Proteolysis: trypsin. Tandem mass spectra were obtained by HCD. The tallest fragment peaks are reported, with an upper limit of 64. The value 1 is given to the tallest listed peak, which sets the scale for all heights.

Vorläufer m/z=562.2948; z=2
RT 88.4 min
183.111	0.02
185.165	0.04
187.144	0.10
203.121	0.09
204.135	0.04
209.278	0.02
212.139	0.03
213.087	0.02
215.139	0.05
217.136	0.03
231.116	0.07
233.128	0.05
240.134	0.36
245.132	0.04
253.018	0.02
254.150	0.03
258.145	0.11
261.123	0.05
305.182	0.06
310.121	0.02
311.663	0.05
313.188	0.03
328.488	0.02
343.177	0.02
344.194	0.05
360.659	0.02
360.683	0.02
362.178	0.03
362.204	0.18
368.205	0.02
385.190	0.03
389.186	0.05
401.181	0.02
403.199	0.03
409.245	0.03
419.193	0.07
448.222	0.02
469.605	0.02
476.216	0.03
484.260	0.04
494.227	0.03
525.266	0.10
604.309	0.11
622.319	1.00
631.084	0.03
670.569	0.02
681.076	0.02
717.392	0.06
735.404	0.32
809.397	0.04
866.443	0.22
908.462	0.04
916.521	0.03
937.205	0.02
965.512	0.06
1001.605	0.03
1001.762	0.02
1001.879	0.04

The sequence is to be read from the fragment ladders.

With m/z 562.2948 and charge 2+, the precursor has a neutral mass of 1122.575 Da.

y series, C-terminal end first, starting from the mass of water plus a proton (19.018):
y2 204.135: +185.117 = a gap that fits G + K (order open)
y3 305.182: +101.047 = T
y4 362.204: +57.022 = G
y5 525.266: +163.062 = Y
y6 622.319: +97.053 = P
y7 735.404: +113.085 = L/I
y8 866.443: +131.039 = M
y9 965.512: +99.069 = V
MH+ - last y ion: 158.07 = a gap that fits A + S, or G + T (order open)

Starting from a proton (1.007), the b series reads from the N-terminus:
b 258.145: +257.138 = a gap that fits E + K, or R + T (order open)
b 389.186: +131.041 = M

Together the steps give <gap 158.07>VMLPYGT<gap 185.117>, with each open stretch written as its mass. L stands for leucine or isoleucine, which have the same mass.

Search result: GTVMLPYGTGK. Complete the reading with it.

The gap of 158.07 is GT, calculated 158.069.
The gap of 185.117 is GK, calculated 185.116.
Total: 1122.574 Da calculated, 1122.575 Da from the precursor.

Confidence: high
Peak assignments:
| m/z | ion |
|---|---|
| 204.135 | y2 |
| 305.182 | y3 |
| 362.204 | y4 |
| 525.266 | y5 |
| 622.319 | y6 |
| 311.663 | y6++ |
| 735.404 | y7 |
| 368.205 | y7++ |
| 866.443 | y8 |
| 965.512 | y9 |
| 258.145 | b3 |
| 389.186 | b4 |
| 344.194 | y4-H2O |
| 604.309 | y6-H2O |
| 717.392 | y7-H2O |
| 240.134 | b3-H2O |
| 484.260 | b5-H2O |
| 203.121 | internal VM-CO |
| 217.136 | internal ML-CO |
| 231.116 | internal VM |
| 233.128 | internal PY-CO |
| 245.132 | internal ML |
| 261.123 | internal PY |
| 419.193 | internal PYGT |
| 476.216 | internal PYGTG |